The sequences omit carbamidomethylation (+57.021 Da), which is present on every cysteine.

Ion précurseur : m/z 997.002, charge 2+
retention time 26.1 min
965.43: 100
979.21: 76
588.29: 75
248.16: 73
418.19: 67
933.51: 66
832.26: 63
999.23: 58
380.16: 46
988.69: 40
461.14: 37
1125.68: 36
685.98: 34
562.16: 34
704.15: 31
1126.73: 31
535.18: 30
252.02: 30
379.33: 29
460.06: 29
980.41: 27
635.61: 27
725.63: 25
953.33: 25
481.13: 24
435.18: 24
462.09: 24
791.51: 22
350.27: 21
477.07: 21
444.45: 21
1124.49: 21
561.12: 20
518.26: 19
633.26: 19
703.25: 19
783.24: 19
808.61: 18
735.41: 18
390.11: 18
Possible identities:
- M(ox)TGAGLRESHPHDVQITK (confidence 65%)
Precursor neutral mass: 1991.989 Da
Fragment ions: y2 = 248.16 | y5 = 588.29 | y6 or b7 = 703.25 | b8 = 832.26

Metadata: Taxon: Bacillus subtilis subsp. subtilis NCIB 3610 = ATCC 6051 = DSM 10. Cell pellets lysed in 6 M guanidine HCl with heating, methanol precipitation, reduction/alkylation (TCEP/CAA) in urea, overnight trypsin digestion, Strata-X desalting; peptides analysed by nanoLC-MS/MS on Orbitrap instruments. Sample conditions: strain: NCIB 3610; material: pellicle biofilm cells; time: 32 h. Proteins were subjected to digestion with trypsin. The fragments were produced by HCD. Expect fragment mass errors of up to 0.5 m/z.